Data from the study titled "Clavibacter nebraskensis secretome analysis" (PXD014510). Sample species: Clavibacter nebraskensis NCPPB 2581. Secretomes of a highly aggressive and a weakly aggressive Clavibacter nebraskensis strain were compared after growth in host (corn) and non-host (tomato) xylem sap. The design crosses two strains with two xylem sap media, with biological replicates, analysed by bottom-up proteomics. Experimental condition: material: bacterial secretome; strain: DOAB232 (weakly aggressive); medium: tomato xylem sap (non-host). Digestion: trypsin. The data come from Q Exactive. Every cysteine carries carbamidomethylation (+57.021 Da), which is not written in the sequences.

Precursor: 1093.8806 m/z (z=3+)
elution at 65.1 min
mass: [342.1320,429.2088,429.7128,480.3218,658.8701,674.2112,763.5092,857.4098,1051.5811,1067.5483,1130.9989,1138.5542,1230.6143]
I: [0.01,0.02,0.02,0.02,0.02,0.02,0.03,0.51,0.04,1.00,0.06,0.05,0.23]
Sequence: LGIPVIGILDTNCDPDEVQYPIPGNDDAIR
Certainty: tentative
Measured neutral mass: 3278.620 Da
Annotated peaks:
857.4098,y8
429.2088,y8 2+
1067.5483,y10
1230.6143,y11
480.3218,b5
763.5092,b8
342.1320,int. PDE